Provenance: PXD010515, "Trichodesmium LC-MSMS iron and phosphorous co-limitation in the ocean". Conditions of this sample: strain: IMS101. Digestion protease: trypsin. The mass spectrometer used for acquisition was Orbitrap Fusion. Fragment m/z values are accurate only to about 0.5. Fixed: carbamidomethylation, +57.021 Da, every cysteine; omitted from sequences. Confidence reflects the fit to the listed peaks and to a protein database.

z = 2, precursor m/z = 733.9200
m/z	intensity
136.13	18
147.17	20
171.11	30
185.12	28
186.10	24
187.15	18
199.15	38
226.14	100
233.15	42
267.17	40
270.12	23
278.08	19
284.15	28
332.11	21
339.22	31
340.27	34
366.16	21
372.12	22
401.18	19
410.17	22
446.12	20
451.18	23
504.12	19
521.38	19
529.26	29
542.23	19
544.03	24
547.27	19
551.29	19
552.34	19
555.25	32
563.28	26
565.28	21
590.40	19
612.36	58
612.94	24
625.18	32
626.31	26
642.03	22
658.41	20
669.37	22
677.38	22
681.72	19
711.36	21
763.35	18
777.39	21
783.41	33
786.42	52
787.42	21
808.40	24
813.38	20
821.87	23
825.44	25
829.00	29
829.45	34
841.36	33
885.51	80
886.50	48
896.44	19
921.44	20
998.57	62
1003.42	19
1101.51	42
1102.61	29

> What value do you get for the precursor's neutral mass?
1465.825 Da, i.e. (m/z − 1.00728) × 2.

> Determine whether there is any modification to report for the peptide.
No modifications to list.

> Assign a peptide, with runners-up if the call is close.
ENPQIVQELLKR
Posterior probability: 0.99

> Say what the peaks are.
226.14 = b_2-H2O; 885.51 = y_7; 998.57 = y_8; 612.36 = y_10++; 786.42 = y_6; 886.50 = y_7 isotope; 529.26 = y_4; 451.18 = b_4-H2O; 669.37 = y_11++; 787.42 = y_6 isotope; 565.28 = b_5-NH3; 658.41 = y_5; 921.44 = b_8-NH3

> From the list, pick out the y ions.
y4, y5, y6, y7, y8, y10 and y11.

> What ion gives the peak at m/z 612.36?
The m/z 612.36 peak is y_10++, meaning the last 10 residues (PQIVQELLKR), charge 2+.